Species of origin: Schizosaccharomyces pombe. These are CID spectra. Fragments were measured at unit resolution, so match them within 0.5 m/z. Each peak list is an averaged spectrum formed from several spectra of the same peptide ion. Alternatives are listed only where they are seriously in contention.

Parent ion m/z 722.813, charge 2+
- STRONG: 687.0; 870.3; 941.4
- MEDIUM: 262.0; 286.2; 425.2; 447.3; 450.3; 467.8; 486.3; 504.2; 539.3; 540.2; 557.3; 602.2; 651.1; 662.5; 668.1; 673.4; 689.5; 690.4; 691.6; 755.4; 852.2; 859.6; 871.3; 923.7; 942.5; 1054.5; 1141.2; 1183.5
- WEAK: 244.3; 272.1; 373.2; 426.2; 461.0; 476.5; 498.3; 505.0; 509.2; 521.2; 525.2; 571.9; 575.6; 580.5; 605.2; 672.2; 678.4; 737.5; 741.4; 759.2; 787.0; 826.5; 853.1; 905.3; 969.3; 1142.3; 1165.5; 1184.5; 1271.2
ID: SSESLADSQDYSR (confidence 99%)
Share of listed intensity explained: 54%
Bonds covered: 7 of 12
Protein: Cell wall integrity and stress response component 1 (wsc1, P87179)
Location: 353-365
Assignments: y2 = 262.0, b3-H2O = 286.2, b4-H2O = 373.2, y3 = 425.2, b5-H2O = 486.3, b5 = 504.2, y4 = 540.2, b6-H2O = 557.3, b7-H2O = 672.2, y6 = 755.4, b8-H2O = 759.2, y7 = 870.3, y7 13C = 871.3, b9 = 905.3, y8 = 941.4, y8 13C = 942.5, y9 = 1054.5, b11-H2O = 1165.5, b11 = 1183.5, b11 13C = 1184.5